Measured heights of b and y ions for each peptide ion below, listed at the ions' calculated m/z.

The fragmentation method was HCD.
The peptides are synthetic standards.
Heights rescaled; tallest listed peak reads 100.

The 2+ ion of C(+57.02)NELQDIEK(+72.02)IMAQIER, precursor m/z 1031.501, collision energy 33
175.119(100) y1
545.304(35) y4
616.341(23) y5
747.382(67) y6
860.466(61) y7
1060.582(69) y8
1189.625(72) y9
1302.709(57) y10
1417.736(75) y11
1545.794(39) y12

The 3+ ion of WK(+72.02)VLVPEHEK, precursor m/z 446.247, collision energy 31
147.113(22) y1
207.111(3) y3(2+)
276.155(6) y2
320.158(56) y5(2+)
349.715(1) b5(2+)
369.693(1) y6(2+)
387.203(41) b2
398.242(1) b6(2+)
413.214(32) y3
426.235(1) y7(2+)
486.271(88) b3
531.293(1) b8(2+)
542.257(16) y4
599.355(37) b4
639.310(100) y5
698.424(4) b5
738.378(5) y6
851.462(3) y7
950.531(1) y8

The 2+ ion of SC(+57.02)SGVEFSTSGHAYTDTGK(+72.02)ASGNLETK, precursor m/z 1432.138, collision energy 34
147.113(24) y1
248.160(100) y2
377.203(48) y3
490.287(29) y4
661.352(66) y6
748.384(58) y7
819.421(74) y8
1076.558(33) y10
1177.606(56) y11
1556.744(42) y14
1627.781(44) y15

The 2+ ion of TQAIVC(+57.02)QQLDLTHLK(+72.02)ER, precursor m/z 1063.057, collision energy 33
175.119(17) y1
230.114(52) b2
301.151(100) b3
304.162(9) y2
414.235(21) b4
504.278(21) y3
513.303(6) b5
617.362(15) y4
726.894(3) y11(2+)
754.421(27) y5
855.468(21) y6
968.552(38) y7
1083.579(33) y8
1196.663(29) y9
1324.722(26) y10
1452.781(20) y11

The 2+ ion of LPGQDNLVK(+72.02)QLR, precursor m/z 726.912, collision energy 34
175.119(26) y1
211.144(14) b2
268.166(4) b3
288.203(14) y2
396.224(6) b4
416.262(18) y3
511.251(5) b5
593.333(2) y9(2+)
616.378(47) y4
625.294(8) b6
670.370(100) y11(2+)
715.446(44) y5
828.530(19) y6
942.573(42) y7
1037.563(4) b9
1057.600(49) y8
1165.621(3) b10
1185.659(15) y9
1242.680(78) y10
1339.733(11) y11

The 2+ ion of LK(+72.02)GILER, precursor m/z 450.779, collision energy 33
175.119(21) y1
304.162(3) y2
314.207(7) b2
371.229(7) b3
394.237(7) y6(2+)
417.246(9) y3
484.313(1) b4
530.330(5) y4
587.351(100) y5
787.467(36) y6